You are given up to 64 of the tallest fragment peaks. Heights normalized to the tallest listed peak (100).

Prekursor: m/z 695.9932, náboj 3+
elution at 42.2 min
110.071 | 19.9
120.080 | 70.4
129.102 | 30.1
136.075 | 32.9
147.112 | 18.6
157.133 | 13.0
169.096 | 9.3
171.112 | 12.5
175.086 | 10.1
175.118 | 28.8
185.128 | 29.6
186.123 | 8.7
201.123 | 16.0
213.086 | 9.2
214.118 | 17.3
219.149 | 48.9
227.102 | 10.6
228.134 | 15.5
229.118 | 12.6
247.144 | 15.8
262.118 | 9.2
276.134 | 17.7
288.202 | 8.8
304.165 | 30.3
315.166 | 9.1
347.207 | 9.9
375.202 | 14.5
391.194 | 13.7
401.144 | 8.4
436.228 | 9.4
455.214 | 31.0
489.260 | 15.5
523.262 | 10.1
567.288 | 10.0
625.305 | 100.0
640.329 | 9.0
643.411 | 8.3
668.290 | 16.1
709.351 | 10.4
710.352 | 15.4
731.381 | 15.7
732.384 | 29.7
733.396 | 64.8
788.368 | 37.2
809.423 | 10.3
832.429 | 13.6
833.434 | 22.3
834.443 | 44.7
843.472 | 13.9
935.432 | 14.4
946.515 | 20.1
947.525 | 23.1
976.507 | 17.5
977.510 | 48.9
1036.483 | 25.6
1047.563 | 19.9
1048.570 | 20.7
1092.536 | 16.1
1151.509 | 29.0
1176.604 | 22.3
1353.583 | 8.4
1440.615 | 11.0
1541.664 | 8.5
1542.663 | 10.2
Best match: VFGAVATSW[Oxidation]DTFYPHSER
Confidence: 0.90
Alternative assignments: none
Chemical formula: C96H132N24O29
Monoisotopic mass: 2084.9592 Da
Error: -0.7 ppm
Bonds covered: 13 of 17
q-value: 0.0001
Precursor neutral mass: 2084.958 Da
Residues whose order the peaks leave open: V1-F2, V5-A6, P14-H15, S16-E17
Assigned peaks:
mz,ion
110.071,immonium H
120.080,immonium F
136.075,immonium Y
171.112,int AV
175.118,y1
219.149,a2
228.134,int GAV
247.144,b2
276.134,int FGA
304.165,b3
347.207,a4
375.202,b4
391.194,y3
625.305,y5
668.290,y10-18^2
788.368,y6
935.432,y7
1036.483,y8
1151.509,y9
1353.583,y10
1440.615,y11
1541.664,y12
1542.663,y12 iso1

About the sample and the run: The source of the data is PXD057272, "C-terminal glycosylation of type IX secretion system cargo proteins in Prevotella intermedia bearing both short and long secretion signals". Derived from Prevotella intermedia ATCC 25611 = DSM 20706. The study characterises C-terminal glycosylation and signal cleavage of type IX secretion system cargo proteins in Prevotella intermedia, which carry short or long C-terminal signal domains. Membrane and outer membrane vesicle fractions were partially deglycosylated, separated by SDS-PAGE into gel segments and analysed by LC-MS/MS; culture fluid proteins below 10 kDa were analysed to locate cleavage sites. Sample details: strain: ATCC 25611; medium: brain-heart infusion and tryptic soy broth with hemin, vitamin K and cysteine; time: 24 h growth. Proteins were cut into peptides with trypsin. The instrument was Orbitrap Fusion Lumos.